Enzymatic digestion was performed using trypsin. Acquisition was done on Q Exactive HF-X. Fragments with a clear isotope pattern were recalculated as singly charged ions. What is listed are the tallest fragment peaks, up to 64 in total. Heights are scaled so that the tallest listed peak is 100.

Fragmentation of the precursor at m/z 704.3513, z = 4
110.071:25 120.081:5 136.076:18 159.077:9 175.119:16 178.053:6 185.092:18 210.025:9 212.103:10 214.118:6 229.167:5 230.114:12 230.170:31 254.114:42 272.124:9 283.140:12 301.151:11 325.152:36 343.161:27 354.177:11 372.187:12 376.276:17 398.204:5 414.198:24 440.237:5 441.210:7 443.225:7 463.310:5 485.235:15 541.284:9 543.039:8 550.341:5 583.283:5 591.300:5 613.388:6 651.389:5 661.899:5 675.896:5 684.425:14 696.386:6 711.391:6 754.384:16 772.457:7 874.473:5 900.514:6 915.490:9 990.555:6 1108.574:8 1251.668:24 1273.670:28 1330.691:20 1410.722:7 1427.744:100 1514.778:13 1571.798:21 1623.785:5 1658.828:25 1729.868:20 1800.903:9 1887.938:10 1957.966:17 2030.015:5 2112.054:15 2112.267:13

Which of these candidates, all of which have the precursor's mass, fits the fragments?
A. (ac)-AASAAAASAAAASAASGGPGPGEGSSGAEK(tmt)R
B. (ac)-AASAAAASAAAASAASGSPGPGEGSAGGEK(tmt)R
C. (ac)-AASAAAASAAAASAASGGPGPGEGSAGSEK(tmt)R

Option B: (ac)-AASAAAASAAAASAASGSPGPGEGSAGGEK(tmt)R. Compare the matched b and y ions: 13 for A, 17 for B and 13 for C.

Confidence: secure, 99%
Marked peaks: y1 at 175.119 | y8 at 990.555 | y11 at 1273.670 | y12 at 1330.691 | y13 at 1427.744 | y14 at 1514.778 | y15 at 1571.798 | y16 at 1658.828 | y17 at 1729.868 | y18 at 1800.903 | y19 at 1887.938 | y21 at 2030.015 | b2 at 185.092 | b3 at 272.124 | b4 at 343.161 | b5 at 414.198 | b6 at 485.235 | y13-NH3 at 1410.722 | b3-H2O at 254.114 | b4-H2O at 325.152 | AS internal at 159.077 | GPG internal at 212.103 | AAA internal at 214.118 | ASA internal at 230.114 | ASAA internal at 301.151 | whole tag at 230.170